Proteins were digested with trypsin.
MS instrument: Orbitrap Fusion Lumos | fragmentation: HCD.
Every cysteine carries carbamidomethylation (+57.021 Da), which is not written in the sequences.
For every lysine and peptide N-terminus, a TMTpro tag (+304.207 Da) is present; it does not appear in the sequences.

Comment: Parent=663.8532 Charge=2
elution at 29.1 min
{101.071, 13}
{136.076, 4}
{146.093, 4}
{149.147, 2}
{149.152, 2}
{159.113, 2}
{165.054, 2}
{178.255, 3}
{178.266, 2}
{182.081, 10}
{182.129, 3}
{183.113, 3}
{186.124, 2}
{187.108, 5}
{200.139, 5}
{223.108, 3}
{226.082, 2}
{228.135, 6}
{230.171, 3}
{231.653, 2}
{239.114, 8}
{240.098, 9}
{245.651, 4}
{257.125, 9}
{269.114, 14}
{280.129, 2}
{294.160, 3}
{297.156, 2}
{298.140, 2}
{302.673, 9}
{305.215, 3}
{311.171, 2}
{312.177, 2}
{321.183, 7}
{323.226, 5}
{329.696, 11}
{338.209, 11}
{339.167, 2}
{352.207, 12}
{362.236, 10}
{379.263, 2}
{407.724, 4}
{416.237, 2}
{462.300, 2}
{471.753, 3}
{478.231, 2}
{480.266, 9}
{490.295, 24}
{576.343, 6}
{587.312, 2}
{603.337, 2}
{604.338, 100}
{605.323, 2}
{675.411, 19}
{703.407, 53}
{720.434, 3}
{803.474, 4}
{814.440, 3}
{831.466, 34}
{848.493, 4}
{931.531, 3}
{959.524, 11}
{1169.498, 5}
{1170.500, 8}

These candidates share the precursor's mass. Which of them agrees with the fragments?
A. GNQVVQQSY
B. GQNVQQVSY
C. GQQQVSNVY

B

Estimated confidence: 0.99
Fragment matches: 101.071 is Q immonium, 136.076 is Y immonium, 159.113 is int VS-CO, 182.081 is y1, 187.108 is int VS, 200.139 is int VQ-CO, 228.135 is int VQ, 257.125 is int QQ, 269.114 is y2, 305.215 is tag ion, 362.236 is b1, 462.300 is a2, 478.231 is y4-H2O, 490.295 is b2, 576.343 is a3, 587.312 is b3-NH3, 604.338 is b3, 675.411 is a4, 703.407 is b4, 803.474 is a5, 814.440 is b5-NH3, 831.466 is b5, 931.531 is a6, 959.524 is b6